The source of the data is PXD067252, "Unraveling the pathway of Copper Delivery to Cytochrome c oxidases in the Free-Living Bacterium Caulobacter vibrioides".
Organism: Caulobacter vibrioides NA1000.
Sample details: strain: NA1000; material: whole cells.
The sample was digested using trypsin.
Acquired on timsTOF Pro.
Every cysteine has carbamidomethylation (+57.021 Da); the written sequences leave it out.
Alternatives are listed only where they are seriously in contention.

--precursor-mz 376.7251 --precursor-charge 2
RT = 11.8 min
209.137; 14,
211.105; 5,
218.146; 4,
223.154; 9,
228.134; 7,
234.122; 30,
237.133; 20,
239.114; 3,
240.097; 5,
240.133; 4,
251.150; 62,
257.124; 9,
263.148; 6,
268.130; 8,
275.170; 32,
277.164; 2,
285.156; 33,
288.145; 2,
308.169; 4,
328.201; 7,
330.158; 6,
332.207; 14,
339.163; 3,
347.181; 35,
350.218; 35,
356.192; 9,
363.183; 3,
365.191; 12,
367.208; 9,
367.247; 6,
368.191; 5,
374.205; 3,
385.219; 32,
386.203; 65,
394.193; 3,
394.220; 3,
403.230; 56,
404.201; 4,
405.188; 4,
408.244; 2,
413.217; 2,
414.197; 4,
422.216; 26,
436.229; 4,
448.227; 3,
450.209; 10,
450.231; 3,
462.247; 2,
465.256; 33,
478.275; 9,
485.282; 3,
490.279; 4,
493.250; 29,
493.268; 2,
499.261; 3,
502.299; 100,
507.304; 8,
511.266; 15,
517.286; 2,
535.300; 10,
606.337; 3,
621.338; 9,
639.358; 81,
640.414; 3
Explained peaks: 502.299 (y5) | 639.358 (y6) | 386.203 (y4-NH3) | 251.150 (b2) | 403.230 (y4) | 350.218 (b3) | 285.156 (internal VQG) | 275.170 (y3) | 385.219 (y4-H2O) | 422.216 (internal HVQG) | 237.133 (internal HV) | 332.207 (b3-H2O) | 365.191 (internal HVQ) | 535.300 (b5) | 223.154 (a2) | 478.275 (b4) | 257.124 (internal QGA) | 356.192 (internal VQGA) | 507.304 (a5) | 228.134 (internal VQ) | 218.146 (y2) | 606.337 (b6) | 517.286 (b5-H2O)
Candidates:
* LHVQGAK (prob. 99%)
PTMs: none
Molecular formula: C33H57N11O9
Theoretical neutral mass: 751.4341 Da
Error: +2.1 ppm
Share of listed intensity explained: 68%
Backbone bonds with an ion: 6 of 6
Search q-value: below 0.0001
Taxon: Caulobacter vibrioides
Measured neutral mass: 751.436 Da
Residues whose order the peaks leave open: none